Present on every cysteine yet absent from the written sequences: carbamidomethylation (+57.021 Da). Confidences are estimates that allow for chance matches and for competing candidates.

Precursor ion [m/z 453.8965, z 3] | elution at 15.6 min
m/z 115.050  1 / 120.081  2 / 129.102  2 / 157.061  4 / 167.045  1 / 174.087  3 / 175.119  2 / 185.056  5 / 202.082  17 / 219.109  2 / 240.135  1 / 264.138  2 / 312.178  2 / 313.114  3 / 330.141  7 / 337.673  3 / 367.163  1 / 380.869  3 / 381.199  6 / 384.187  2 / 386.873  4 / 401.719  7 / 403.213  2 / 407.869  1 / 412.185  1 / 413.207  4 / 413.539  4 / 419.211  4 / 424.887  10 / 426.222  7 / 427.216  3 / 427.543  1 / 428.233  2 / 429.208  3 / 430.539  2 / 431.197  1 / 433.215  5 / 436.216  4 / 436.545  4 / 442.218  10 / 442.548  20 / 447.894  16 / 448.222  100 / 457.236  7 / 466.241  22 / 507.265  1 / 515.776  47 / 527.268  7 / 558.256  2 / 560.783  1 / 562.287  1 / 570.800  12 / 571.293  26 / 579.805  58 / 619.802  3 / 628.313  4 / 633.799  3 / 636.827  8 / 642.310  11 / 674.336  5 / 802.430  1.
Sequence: SNQVEKFTNHR
Match confidence: almost certain, 99%
Could also be: nothing close
Calculated mass: 1358.6691 Da
Share of listed intensity explained: 78%
Order not shown by the fragments: none
Annotation:
* 120.081 = imm(F)
* 174.087 = a2
* 175.119 = y1
* 185.056 = b2-NH3
* 202.082 = b2
* 264.138 = y4++
* 312.178 = y2
* 313.114 = b3-NH3
* 330.141 = b3
* 337.673 = y5++
* 386.873 = y9+++
* 401.719 = y6++
* 412.185 = b4-NH3
* 424.887 = y10+++
* 426.222 = y3
* 429.208 = b4
* 447.894 = precursor-H2O+++
* 448.222 = precursor-NH3+++
* 457.236 = y7-H2O++
* 466.241 = y7++
* 507.265 = y8-NH3++
* 515.776 = y8++
* 527.268 = y4
* 558.256 = b5
* 570.800 = y9-H2O++
* 571.293 = y9-NH3++
* 579.805 = y9++
* 628.313 = y10-NH3++
* 636.827 = y10++
* 674.336 = y5
* 802.430 = y6

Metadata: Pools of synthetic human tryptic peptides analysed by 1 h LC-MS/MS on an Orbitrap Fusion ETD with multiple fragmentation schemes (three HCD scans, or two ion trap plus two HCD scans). Experimental condition: run type: standard. The spectra were recorded with HCD fragmentation. No biological sample was used; the peptides were synthesised.